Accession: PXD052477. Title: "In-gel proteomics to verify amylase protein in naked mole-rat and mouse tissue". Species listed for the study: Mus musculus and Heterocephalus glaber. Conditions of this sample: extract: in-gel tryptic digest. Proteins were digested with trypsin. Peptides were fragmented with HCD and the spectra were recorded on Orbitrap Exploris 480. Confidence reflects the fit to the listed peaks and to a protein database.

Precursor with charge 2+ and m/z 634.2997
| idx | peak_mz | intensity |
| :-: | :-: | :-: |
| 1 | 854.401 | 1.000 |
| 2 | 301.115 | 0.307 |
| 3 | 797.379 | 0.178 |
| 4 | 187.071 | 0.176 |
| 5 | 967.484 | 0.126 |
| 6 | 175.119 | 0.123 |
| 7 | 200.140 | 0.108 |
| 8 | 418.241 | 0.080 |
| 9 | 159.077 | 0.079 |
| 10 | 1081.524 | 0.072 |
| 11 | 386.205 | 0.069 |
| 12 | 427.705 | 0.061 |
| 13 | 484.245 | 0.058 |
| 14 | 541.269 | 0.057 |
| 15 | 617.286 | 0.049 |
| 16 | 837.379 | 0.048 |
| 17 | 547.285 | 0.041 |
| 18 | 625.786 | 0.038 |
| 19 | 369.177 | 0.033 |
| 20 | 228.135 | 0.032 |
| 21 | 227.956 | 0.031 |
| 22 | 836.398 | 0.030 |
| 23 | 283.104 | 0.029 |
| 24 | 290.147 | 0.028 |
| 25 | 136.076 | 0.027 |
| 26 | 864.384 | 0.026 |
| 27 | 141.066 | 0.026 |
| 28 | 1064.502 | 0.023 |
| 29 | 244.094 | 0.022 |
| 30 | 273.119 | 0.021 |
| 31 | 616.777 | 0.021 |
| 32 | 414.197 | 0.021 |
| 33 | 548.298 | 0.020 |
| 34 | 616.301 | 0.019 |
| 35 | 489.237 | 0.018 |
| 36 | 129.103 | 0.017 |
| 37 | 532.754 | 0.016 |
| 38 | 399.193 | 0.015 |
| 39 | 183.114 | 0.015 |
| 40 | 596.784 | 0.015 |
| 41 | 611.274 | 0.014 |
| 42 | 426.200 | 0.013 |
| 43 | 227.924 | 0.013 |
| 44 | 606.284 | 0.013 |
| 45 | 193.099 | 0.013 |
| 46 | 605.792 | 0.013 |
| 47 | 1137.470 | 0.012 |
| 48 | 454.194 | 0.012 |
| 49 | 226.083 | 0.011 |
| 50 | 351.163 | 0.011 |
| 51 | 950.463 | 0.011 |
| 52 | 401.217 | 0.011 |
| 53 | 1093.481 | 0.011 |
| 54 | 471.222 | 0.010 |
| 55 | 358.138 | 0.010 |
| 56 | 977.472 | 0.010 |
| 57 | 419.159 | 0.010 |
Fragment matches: y1 +R 175.119 | y2 +D 290.147 | y3 +K 418.241 | y4 +E 547.285 | y6 +YS 797.379 | y6^2+ 399.193 | y7 +G 854.401 | y7^2+ 427.705 | y8 +I 967.484 | y8^2+ 484.245 | y9 +N 1081.524 | y9^2+ 541.269 | y10^2+ +E 605.792 | b2 +GE 187.071 | b3 +N 301.115 | b4 +I 414.197 | b5 +G 471.222 | b10 1093.481 | y3-NH3 401.217 | y5-H2O 616.301 | y5-NH3 617.286 | y7-H2O 836.398 | y7-NH3 837.379 | y8-NH3 950.463 | y9-NH3 1064.502 | y9-NH3^2+ 532.754 | y10-H2O^2+ 596.784 | b3-H2O 283.104 | b5-NH3 454.194 | a2 159.077 | a3 273.119 | a4 386.205 | precursor-NH3^2+ 625.786 | NI-CO internal 200.140 | EN-H2O internal 226.083 | NI internal 228.135 | EN internal 244.094 | immonium Y 136.076
Potential peptides:
1. GENIGYSEKDR | 0.99
Mods: none; Formula: C52H82N16O21; Calculated mass: 1266.5840 Da; Precursor error: +0.6 ppm; Share of listed intensity explained: 90%; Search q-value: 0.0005; Neutral mass: 1266.585 Da; Specificity: one end was not made by the enzyme